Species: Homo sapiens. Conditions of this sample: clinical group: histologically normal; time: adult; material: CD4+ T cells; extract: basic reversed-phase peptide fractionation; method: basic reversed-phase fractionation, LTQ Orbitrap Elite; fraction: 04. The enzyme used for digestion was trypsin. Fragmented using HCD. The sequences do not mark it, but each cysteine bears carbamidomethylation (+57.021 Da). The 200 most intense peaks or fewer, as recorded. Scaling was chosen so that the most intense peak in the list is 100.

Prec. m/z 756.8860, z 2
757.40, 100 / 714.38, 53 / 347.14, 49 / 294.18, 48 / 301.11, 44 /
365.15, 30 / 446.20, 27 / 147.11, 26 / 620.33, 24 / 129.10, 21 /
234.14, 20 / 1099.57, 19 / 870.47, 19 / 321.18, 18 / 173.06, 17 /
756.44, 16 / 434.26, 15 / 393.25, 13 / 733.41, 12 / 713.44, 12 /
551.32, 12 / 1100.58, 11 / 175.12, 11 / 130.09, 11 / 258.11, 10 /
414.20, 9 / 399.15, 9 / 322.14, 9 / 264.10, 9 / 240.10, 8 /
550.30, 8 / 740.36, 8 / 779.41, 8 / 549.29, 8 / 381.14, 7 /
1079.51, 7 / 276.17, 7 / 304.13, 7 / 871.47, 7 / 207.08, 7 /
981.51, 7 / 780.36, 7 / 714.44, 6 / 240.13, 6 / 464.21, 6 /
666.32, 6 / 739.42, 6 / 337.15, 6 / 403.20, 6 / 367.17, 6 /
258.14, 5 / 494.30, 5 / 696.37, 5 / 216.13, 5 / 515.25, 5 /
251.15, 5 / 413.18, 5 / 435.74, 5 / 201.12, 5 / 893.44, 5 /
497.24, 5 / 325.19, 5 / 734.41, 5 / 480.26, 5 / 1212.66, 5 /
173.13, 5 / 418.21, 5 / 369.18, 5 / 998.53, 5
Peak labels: 147.11 (y1 +K), 234.14 (y2 +S), 321.18 (y3 +S), 434.26 (y4 +L), 549.29 (y5 +D), 620.33 (y6 +A), 733.41 (y7 +I), 870.47 (y8 +H), 435.74 (y8^2+), 998.53 (y9 +Q), 1099.57 (y10 +T), 550.30 (y10^2+), 1212.66 (y11 +I), 173.06 (b1 +(+43.01)-E), 301.11 (b2 +Q), 414.20 (b3 +I), 515.25 (b4 +T), 780.36 (b6 +QH), 893.44 (b7 +I), 1079.51 (b9 +AD), 129.10 (y1-H2O), 130.09 (y1-NH3), 216.13 (y2-H2O), 981.51 (y9-NH3), 497.24 (b4-H2O), 367.17 (internal TQH), 480.26 (internal ITQH), 734.41 (y7 13C), 871.47 (y8 13C), 1100.58 (y10 13C)
What it could be:
#1 (+43.01)-EQITQHIADLSSK (0.99)
Modified residues: carbamylation on the N-terminus; Chemical formula: C63H105N19O24; Monoisotopic mass: 1511.7580 Da; Mass error: -0.4 ppm; Cleavages seen: 12 of 12; From protein: DNA ligase 3 (LIG3, P49916); Position in protein: 175-187; Stretches of unproven order: none